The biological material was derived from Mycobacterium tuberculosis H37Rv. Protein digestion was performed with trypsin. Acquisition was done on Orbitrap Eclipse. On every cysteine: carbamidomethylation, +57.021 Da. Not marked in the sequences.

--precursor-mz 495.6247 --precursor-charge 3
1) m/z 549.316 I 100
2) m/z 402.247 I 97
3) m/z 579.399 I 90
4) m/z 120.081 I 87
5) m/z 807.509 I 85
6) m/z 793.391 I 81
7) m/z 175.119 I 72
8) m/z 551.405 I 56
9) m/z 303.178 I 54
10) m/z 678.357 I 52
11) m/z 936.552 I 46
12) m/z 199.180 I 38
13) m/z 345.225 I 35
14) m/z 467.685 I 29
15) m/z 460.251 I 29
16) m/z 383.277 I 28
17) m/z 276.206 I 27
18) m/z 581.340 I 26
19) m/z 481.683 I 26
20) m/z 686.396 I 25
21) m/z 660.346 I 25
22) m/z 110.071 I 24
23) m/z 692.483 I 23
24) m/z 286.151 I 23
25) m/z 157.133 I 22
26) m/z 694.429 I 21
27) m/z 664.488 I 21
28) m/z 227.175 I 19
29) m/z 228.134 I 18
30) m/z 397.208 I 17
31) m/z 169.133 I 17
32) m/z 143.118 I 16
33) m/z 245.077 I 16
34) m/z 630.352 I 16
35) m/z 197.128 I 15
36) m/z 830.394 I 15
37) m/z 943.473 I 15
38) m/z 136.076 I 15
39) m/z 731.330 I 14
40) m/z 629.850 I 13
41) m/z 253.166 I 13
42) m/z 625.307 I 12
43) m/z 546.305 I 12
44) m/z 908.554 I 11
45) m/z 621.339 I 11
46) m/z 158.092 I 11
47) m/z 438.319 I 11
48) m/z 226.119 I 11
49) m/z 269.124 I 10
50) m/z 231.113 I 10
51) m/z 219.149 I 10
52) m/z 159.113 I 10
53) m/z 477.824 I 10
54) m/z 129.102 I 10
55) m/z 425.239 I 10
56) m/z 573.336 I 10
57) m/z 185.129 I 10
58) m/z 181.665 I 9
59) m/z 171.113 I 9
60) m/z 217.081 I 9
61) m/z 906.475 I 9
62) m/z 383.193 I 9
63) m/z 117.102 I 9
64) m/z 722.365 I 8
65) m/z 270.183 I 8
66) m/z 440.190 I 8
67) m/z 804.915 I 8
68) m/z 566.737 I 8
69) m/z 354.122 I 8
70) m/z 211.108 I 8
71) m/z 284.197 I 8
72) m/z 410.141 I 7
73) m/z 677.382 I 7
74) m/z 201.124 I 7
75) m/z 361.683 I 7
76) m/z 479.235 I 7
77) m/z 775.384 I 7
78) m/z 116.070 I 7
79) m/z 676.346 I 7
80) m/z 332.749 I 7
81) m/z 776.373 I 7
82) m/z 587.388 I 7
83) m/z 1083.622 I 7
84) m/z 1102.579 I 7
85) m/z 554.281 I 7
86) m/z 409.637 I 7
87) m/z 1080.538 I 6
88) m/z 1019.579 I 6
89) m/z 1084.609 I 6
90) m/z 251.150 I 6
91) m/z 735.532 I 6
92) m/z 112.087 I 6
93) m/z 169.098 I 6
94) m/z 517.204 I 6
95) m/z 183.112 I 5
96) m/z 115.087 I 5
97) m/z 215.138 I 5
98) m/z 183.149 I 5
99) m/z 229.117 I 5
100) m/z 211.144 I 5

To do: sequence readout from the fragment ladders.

The precursor, m/z 495.6247 with charge state 3+, has neutral mass 1483.852 Da.

y ions read from the C-terminal end; the starting point is water plus a proton (19.018):
y1 175.119: +156.101 = R
y2 303.178: +128.059 = Q
y3 402.247: +99.069 = V
y4 549.316: +147.069 = F
y5 678.357: +129.041 = E
y6 793.391: +115.034 = D
y7 906.475: +113.084 = L/I
Gap from the last y ion to MH+: 578.38 = a gap of unknown composition

b ladder, starting at 1.007 for a proton, read from the N-terminus:
b2 227.175: +226.168 = a mass that would fit L/I + L/I
b3 383.277: +156.102 = R
b5 579.399: +196.122 = possibly P + V (order not shown)
b6 692.483: +113.084 = L/I
b7 807.509: +115.026 = D
b8 936.552: +129.043 = E
b9 1083.622: +147.070 = F
Remainder from the last b ion to MH+ minus water: 383.23 = a gap of unknown composition

Combined: [gap 226.168]R[gap 196.122]LDEFVQR. These steps give only the mass of each gap. L = Leu or Ile.

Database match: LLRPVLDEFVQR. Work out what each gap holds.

226.168 Da is LL, whose residues add up to 226.168.
196.122 Da is PV, whose residues add up to 196.121.
Peptide mass: 1483.851 Da (calculated).

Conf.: 99%
Peak labels:
imm. R-NH3	112.087
imm. F	120.081
y_1-NH3	158.092
internal PV-CO	169.133
y_1	175.119
internal PV	197.128
a_2	199.180
internal LD-CO	201.124
internal DE-CO	217.081
b_2	227.175
internal VQ	228.134
internal LD	229.117
internal DE	245.077
y_2-NH3	286.151
y_2	303.178
b_3	383.277
y_3	402.247
internal PVLD	425.239
y_4	549.316
a_5	551.405
internal PVLDE	554.281
b_5	579.399
y_10-NH3++	621.339
y_10++	629.850
y_10++ 13C	630.352
y_5-H2O	660.346
a_6	664.488
y_11-H2O++	677.382
y_5	678.357
y_11++	686.396
b_6	692.483
y_6	793.391
b_7	807.509
y_7	906.475
a_8	908.554
b_8	936.552
b_9	1083.622